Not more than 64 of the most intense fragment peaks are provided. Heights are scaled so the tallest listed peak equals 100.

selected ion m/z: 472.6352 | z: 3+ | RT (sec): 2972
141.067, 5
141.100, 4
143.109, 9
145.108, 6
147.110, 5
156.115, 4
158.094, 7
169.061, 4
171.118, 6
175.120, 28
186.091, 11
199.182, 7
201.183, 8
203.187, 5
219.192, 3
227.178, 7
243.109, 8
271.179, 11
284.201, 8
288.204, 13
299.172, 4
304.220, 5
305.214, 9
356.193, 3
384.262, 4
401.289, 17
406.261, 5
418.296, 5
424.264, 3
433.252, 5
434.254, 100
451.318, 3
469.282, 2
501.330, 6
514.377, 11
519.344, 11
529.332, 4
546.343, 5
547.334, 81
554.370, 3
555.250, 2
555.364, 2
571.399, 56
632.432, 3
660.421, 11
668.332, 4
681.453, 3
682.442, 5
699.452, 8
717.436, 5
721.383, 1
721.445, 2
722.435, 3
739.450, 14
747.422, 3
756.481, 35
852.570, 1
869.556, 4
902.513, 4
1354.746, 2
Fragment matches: y1-NH3 (158.09) | y1 (175.12) | int(GQG) (243.11) | y2-NH3 (271.18) | y2 (288.20) | int(LGQ) (299.17) | whole tag (305.21) | int(LGQG) (356.19) | y3-NH3 (384.26) | y3 (401.29) | a1 (406.26) | b1 (434.25) | y4 (514.38) | a2 (519.34) | b2-H2O (529.33) | b2 (547.33) | y5-NH3 (554.37) | y5 (571.40) | a3 (632.43) | b3 (660.42) | y6 (699.45) | b4 (717.44) | y7-NH3 (739.45) | y7 (756.48) | y8 (869.56) | b6 (902.51)
Matches: {"[+304.2054]-ELLGQGLLLR": "confident, 99%"}
Modified residues: an iTRAQ 8-plex tag on the N-terminus
Theoretical neutral mass: 1414.8815 Da
Intensity explained: 74%
Bond coverage: 9 of 9
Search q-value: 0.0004

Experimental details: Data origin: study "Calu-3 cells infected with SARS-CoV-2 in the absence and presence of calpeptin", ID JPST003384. Organism: Homo sapiens. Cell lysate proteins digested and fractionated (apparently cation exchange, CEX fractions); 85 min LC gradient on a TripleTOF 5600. Sample details: strain: Calu-3; material: cells. Proteins were cut into peptides with trypsin. Source instrument: TripleTOF 5600.